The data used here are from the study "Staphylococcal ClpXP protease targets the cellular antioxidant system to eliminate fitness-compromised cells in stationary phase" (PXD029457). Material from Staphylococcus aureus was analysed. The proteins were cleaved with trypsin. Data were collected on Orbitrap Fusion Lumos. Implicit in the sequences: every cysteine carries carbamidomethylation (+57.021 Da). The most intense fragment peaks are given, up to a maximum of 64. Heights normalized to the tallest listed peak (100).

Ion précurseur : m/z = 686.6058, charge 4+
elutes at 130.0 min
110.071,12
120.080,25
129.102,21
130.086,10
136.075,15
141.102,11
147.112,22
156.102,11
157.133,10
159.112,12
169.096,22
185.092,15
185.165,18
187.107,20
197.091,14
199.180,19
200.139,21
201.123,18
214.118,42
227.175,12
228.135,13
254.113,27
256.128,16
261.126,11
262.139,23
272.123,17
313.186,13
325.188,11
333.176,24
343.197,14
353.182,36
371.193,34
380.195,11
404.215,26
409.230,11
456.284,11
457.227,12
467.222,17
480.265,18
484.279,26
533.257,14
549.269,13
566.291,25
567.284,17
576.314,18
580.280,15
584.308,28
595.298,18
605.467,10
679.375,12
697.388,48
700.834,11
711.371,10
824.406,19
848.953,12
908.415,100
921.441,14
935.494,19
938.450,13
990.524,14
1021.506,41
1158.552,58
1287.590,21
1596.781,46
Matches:
* VNPSSVILSSVLM[Oxidation]LEHLGW[Trp->Kynurenin]QEAADK (0.85)
* other (0.15)
PTMs: oxidation on M13 and oxidation to kynurenine on W19
Molecular formula: C120H195N31O40S
Error: +1.6 ppm
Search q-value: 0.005
Species: Staphylococcus aureus
Stretches of unproven order: V1-N2, P3-V6, L8-M13, G18-Q20
Explained peaks:
908.415,y8+
1158.552,y10+
697.388,b7+
214.118,b2+
1021.506,y9+
371.193,int PSSV
584.308,b6+
254.113,int PSS-H2O
404.215,y4+
484.279,int PSSVI
566.291,b6-H2O+
333.176,y3+
262.139,y2+
169.096,int SV-H2O
147.112,y1+
129.102,y1-H2O+
1287.590,y11+
187.107,int SV
199.180,int IL-CO
201.123,int LS
567.284,b6-NH3+
467.222,b5-H2O+
272.123,int PSS
185.092,int PS
533.257,y5+
197.091,b2-NH3+
159.112,int SV-CO
227.175,int IL
110.071,imm(H)
679.375,b7-H2O+
380.195,b4-H2O+
700.834,y12++
261.126,int LM[Oxidation]
130.086,y1-NH3+